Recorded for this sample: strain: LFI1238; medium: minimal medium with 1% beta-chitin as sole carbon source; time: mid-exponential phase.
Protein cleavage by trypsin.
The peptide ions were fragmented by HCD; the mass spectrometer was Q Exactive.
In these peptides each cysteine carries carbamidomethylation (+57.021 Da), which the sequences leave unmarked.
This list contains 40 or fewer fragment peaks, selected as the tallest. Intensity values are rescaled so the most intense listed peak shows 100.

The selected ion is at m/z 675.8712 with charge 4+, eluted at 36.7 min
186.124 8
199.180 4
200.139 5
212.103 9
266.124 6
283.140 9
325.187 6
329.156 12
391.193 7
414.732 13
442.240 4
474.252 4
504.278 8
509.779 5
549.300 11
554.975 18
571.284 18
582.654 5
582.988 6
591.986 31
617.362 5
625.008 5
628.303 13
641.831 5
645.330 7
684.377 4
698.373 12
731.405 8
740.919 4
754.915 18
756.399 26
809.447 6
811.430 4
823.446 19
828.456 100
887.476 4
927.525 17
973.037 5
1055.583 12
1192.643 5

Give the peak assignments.
828.456 is y7, 591.986 is b16³⁺, 756.399 is b7, 823.446 is b15²⁺, 571.284 is b5, 754.915 is b14²⁺, 927.525 is y8, 414.732 is y7²⁺, 628.303 is b6, 698.373 is b13²⁺, 329.156 is b3, 1055.583 is y9, 549.300 is b15³⁺, 212.103 is internal PN, 283.140 is internal PGQ, 504.278 is y4, 186.124 is internal GK, 731.405 is y6, 391.193 is y3, 325.187 is internal QVP, 266.124 is internal HQ, 625.008 is b17³⁺, 1192.643 is y10, 973.037 is y17²⁺, 617.362 is y5, 641.831 is b12²⁺, 442.240 is b4, 887.476 is b16²⁺, 811.430 is y7-NH3

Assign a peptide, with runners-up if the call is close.
RGDLEGKPGQMLLLHQVPNILSER, 0.99

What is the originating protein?
Probable cytosol aminopeptidase (pepA, B6EMT2), residues 49 to 72.